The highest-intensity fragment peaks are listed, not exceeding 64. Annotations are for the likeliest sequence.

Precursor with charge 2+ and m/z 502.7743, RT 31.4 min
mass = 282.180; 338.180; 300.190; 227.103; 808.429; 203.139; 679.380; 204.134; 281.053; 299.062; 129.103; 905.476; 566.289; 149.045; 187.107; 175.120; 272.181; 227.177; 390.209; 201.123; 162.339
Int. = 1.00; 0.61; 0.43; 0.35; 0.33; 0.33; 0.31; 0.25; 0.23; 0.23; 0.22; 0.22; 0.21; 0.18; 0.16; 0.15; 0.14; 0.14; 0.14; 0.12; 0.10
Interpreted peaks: y1+ 175.120, y2+ 338.180, y4+ 566.289, y5+ 679.380, y6+ 808.429, y7+ 905.476
Interpretation: VPEILDYR, 0.99
Modified residues: none
Chemical formula: C46H73N11O14
Precursor error: +0.2 ppm
Share of listed intensity explained: 31%
Cleavages seen: 6 of 7
Order taken from the database: L5-D6

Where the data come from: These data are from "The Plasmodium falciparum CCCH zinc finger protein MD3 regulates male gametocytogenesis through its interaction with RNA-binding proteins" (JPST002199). Recorded for this sample: organism: Plasmodium falciparum. enzyme=trypsin. The method of fragmentation was HCD.